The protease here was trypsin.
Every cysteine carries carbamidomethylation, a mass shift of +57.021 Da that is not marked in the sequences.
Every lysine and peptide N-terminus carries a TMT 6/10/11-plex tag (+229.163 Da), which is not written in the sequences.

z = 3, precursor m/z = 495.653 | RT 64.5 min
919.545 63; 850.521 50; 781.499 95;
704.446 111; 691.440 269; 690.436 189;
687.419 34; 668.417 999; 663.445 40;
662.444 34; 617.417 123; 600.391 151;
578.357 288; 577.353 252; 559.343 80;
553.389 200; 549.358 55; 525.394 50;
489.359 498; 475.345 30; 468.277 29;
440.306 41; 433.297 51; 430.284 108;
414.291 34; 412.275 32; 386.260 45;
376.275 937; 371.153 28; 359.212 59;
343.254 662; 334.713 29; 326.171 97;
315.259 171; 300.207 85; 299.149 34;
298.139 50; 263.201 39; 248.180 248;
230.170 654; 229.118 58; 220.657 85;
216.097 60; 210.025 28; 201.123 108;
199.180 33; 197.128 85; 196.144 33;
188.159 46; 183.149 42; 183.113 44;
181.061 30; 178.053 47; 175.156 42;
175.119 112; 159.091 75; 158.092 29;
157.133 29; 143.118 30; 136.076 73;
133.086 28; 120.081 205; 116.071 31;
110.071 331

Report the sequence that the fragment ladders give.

The precursor, m/z 495.653 with charge state 3+, has neutral mass 1483.937 Da.

y ladder from the C-terminus, baseline water + proton = 19.018:
y1 376.275: +357.257 = K(+229.16)
y2 489.359: +113.084 = L/I
y3 617.417: +128.058 = Q
y4 704.446: +87.029 = S
Last y ion to MH+: 780.50 = a gap that this step does not resolve

b series from the N-terminal end, starting value H+ (1.007):
b1 343.254: +342.247 = L/I with the terminal +229.16
b2 440.306: +97.052 = P
b3 553.389: +113.083 = L/I
b4 668.417: +115.028 = D
b5 781.499: +113.082 = L/I

The match is the peptide LPIDLSQLK. Its calculated mass is 1483.938 Da. Caveat: nothing in these steps tells L from I.

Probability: 99%
Annotated peaks: int(LS-18) (183.113), int(LS) (201.123), int(SQ) (216.097), int(ID) (229.118), tag ion (230.170), a1 (315.259), int(PID) (326.171), b1 (343.254), y1 (376.275), b2 (440.306), y2 (489.359), a3 (525.394), b3 (553.389), y3-17 (600.391), y3 (617.417), b4 (668.417), y4-17 (687.419), y4 (704.446), b5 (781.499), b6-18 (850.521)